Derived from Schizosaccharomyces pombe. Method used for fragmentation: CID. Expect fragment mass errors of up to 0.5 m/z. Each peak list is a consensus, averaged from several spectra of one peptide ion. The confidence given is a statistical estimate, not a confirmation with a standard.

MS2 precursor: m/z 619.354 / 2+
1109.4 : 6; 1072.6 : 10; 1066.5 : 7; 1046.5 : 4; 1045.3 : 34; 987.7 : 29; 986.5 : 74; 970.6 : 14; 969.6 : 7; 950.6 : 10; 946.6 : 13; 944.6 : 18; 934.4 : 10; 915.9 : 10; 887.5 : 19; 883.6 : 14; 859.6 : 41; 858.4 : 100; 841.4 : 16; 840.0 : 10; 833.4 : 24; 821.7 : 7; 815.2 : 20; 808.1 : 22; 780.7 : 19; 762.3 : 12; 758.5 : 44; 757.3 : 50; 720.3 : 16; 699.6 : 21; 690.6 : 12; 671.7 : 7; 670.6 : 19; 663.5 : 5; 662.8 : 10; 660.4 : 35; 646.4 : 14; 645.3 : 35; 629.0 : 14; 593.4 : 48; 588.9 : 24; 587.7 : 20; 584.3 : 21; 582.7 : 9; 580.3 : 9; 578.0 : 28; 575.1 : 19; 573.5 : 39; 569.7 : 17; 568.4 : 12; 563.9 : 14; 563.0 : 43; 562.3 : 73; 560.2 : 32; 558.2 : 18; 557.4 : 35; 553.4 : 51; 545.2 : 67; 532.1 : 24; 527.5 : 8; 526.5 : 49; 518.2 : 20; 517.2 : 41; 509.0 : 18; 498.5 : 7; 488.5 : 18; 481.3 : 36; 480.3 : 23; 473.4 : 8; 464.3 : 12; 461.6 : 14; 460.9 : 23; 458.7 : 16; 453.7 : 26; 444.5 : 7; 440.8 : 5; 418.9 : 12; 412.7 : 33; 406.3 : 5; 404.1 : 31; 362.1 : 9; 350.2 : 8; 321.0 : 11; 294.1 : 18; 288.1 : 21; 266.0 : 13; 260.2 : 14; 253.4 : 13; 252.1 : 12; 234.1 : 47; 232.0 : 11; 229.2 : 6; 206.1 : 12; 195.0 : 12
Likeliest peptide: GGHQTSIVAVLR
Certainty: moderate
Runners-up: GGHQTSIVAVIR [very low]
Annotated peaks under the best match:
b3-H2O 234.1
b3 252.1
y2 288.1
b4-H2O 362.1
b5 481.3
y5 557.4
y10++ 562.3
y7 757.3
b8-H2O 762.3
b9-H2O 833.4
y8-NH3 841.4
y8 858.4
y8 iso1 859.6
b10 950.6
y9-NH3 969.6
y9 986.5